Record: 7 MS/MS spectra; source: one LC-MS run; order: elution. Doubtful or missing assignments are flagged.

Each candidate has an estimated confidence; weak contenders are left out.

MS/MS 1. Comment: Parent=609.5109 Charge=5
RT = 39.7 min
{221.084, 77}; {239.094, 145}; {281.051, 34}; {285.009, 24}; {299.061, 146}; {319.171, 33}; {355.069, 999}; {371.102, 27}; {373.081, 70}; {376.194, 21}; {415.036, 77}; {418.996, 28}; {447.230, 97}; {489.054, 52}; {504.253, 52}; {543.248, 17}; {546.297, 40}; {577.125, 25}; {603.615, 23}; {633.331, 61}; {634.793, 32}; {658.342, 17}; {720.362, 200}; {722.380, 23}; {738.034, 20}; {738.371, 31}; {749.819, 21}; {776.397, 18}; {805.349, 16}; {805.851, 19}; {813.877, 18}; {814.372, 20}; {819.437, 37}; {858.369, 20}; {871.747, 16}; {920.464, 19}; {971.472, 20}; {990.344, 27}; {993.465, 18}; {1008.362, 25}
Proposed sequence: KVSVPSGQHGGPTTLLSEHQGGGLNTGANSR
Match probability: 0.60
Also possible: another sequence or form [0.40]
Labelled peaks: 447.230 y4, 504.253 y5, 738.371 b23³⁺ iso1, 376.194 y3, 738.034 b23³⁺, 658.342 b14-H2O²⁺

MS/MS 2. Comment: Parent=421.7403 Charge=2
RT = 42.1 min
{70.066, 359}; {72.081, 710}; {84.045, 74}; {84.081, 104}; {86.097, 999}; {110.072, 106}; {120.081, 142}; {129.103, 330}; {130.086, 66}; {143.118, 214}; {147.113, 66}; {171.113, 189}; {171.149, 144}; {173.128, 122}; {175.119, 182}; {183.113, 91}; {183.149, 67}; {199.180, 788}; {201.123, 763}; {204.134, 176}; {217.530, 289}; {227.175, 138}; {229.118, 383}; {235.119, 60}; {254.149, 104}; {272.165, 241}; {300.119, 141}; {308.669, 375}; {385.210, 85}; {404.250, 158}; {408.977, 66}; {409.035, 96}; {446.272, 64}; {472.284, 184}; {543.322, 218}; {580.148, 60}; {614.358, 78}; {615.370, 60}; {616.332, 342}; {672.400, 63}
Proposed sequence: DLAPTGIR
Match probability: 0.65
Also possible: another sequence or form [0.35]
Labelled peaks: 86.097 L/I immonium, 201.123 a2, 229.118 b2, 70.066 P immonium, 272.165 y5²⁺, 543.322 y5, 175.119 y1, 614.358 y6, 446.272 y4

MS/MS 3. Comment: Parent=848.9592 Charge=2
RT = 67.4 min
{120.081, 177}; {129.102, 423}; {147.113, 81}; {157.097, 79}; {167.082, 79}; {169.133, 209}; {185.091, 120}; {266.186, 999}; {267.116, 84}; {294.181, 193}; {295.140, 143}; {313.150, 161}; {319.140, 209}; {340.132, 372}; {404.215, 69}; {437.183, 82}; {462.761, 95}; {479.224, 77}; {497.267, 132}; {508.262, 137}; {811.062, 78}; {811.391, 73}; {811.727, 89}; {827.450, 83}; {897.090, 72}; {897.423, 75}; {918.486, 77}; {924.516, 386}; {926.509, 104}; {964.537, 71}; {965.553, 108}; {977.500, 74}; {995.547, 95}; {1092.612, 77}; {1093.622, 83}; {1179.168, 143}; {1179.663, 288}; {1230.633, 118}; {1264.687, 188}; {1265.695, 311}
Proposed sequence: no confident match

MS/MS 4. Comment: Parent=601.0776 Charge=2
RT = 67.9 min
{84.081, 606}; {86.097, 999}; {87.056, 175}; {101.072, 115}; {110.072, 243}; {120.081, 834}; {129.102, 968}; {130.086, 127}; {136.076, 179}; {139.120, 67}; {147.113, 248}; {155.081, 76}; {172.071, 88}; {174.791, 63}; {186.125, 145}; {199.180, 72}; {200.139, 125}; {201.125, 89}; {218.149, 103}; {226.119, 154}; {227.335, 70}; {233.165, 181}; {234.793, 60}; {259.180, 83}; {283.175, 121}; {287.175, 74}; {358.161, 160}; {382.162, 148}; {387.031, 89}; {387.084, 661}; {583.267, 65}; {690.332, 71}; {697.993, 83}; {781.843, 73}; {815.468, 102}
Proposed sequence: none found

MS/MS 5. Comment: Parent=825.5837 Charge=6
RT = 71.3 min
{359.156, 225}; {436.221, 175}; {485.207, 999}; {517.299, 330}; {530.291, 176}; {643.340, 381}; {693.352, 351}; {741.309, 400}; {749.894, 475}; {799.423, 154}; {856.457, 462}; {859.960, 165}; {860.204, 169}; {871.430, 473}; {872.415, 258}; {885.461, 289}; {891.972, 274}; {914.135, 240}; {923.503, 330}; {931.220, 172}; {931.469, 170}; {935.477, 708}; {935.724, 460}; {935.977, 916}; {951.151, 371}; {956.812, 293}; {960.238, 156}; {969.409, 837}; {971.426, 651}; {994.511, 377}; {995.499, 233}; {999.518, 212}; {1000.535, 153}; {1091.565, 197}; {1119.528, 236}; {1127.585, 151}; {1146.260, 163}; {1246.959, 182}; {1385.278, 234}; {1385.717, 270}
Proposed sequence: not identified

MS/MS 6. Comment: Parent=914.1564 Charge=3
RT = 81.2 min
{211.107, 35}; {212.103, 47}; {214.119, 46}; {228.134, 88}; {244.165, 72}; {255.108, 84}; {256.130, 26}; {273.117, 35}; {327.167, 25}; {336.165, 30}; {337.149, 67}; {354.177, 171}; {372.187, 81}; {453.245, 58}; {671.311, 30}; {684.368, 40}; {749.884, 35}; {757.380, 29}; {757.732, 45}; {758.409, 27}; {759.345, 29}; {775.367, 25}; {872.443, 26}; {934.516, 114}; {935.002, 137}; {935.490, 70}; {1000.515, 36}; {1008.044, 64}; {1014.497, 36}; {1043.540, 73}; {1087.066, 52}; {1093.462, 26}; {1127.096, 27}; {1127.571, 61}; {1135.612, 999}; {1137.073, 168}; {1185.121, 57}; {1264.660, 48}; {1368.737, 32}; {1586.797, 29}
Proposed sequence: VNGTVPSAFPNLYQLALRDQAGGVPR
Match probability: 0.90
Order not fixed by the main ion series: V1-N2, G3-T4, S7-A8, P10-D19, Q20-R26
Labelled peaks: 1135.612 y21²⁺, 354.177 b4-H2O, 934.516 y17²⁺, 228.134 int NL, 255.108 int NGT-H2O, 372.187 b4, 1008.044 y18²⁺, 453.245 b5-H2O, 1185.121 y22²⁺, 1087.066 y20²⁺, 212.103 int PN, 214.119 b2, 684.368 y7, 273.117 int NGT, 1127.096 y21-NH3²⁺, 256.130 int PSA

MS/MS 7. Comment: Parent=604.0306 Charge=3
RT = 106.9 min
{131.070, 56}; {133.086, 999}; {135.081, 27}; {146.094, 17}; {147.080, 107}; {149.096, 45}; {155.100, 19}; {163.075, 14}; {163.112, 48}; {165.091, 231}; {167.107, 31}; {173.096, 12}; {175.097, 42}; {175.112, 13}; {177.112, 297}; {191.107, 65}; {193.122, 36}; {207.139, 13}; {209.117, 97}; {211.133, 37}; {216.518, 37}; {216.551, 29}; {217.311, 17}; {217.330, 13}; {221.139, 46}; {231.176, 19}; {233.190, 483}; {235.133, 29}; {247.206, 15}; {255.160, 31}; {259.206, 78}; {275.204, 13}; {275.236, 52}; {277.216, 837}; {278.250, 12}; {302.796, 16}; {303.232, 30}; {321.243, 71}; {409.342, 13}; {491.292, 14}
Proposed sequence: unidentified

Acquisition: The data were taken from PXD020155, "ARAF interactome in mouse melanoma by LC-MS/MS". organism=Mus musculus. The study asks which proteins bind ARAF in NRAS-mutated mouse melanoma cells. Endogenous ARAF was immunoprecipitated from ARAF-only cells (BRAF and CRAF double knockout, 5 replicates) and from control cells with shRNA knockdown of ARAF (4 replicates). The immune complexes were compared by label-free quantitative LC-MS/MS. Sample conditions: strain: NRAS-mutated mouse melanoma cells; material: cultured melanoma cells; medium: HAM F-12 with 10% fetal bovine serum; extract: anti-ARAF immunoprecipitation, on-bead tryptic digest. The peptides result from digestion with trypsin. Fragmentation by HCD; spectra measured on Q Exactive HF-X.